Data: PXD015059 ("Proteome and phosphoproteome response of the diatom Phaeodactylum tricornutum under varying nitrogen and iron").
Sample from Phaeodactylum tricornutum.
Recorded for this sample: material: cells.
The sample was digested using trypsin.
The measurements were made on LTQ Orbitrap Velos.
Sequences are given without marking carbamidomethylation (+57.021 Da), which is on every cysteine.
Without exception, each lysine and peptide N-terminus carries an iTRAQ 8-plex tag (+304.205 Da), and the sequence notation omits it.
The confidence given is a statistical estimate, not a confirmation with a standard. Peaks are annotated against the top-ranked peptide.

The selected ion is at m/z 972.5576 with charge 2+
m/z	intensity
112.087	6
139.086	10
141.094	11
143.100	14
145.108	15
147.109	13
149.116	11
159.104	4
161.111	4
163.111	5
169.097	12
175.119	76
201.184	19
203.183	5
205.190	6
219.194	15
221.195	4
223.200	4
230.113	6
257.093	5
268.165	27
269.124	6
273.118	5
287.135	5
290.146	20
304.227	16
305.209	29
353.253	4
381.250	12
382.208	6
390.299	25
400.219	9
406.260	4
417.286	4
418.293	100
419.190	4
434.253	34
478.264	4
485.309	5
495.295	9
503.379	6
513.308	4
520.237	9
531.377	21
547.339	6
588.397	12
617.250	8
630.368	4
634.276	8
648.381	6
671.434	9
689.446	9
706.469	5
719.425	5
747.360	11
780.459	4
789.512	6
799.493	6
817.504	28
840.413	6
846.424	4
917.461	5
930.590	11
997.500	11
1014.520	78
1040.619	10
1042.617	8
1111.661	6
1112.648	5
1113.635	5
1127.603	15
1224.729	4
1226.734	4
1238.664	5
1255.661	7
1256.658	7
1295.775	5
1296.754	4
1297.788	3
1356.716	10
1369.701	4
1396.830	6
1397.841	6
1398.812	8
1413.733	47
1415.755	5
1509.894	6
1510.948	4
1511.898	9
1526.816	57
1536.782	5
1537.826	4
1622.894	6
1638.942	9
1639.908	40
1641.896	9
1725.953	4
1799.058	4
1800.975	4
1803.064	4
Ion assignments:
112.087  imm. R-NH3
169.097  internal PA
175.119  y1
230.113  internal TQ
268.165  internal PAV
269.124  internal GTQ-H2O
273.118  y2-NH3
287.135  internal GTQ
290.146  y2
381.250  internal IPAV
390.299  a1
400.219  internal LGTQ
418.293  b1
419.190  y3
495.295  internal PAVIN
503.379  a2
520.237  y4
531.377  b2
588.397  b3
617.250  y5-NH3
634.276  y5
671.434  b4-H2O
689.446  b4
747.360  y6
789.512  a5
799.493  b5-H2O
817.504  b5
846.424  y7
917.461  y8
930.590  b6
997.500  y9-NH3
1014.520  y9
1127.603  y10
1255.661  y11
1256.658  y11 13C
1356.716  y12
1413.733  y13
1526.816  y14
Proposed sequence: ILGTQIPAVINTEDR (prob. 99%)
Modified residues: only the fixed ones | Elemental formula: C78[13C]7H146N23[15N]O27 | Calculated mass: 1943.0994 Da | Matched intensity: 59% | Protein match: Carbamoyl phosphate synthase arginine-specific large chain (PHATRDRAFT_24195, B7GEG8) | Position in protein: 487-501